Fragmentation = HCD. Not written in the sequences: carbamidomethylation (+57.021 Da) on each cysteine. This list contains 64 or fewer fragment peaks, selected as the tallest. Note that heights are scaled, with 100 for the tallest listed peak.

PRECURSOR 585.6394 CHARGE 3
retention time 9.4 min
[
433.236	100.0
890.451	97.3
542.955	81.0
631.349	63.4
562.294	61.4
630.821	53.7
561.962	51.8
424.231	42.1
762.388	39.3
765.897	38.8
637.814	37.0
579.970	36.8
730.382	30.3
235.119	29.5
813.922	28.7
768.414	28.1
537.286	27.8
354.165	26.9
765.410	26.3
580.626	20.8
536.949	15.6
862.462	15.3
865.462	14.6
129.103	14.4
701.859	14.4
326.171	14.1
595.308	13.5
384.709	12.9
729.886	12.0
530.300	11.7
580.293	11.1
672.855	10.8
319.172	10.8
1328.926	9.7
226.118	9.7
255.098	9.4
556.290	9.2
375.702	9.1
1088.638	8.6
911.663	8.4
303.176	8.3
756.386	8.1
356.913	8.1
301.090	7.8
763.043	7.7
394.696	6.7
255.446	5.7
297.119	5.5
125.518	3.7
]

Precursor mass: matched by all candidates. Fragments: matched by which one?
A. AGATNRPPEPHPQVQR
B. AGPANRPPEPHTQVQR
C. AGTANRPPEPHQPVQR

(B)

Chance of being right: 99%
Interpreted peaks: {"b3": 226.12, "int PH": 235.12, "y2": 303.18, "y6-H2O(2+)": 375.70, "y6(2+)": 384.71, "y7-H2O(2+)": 424.23, "y7(2+)": 433.24, "y4": 530.30, "y9-H2O(2+)": 537.29, "y14(3+)": 542.96, "y15(3+)": 561.96, "y15(3+)+i": 562.29, "precursor-NH3(3+)": 579.97, "y5": 631.35, "y11(2+)": 672.86, "y12(2+)": 729.89, "y13-H2O(2+)": 756.39, "y13(2+)": 765.41, "y6": 768.41, "y14(2+)": 813.92, "y7": 865.46, "b9": 890.45}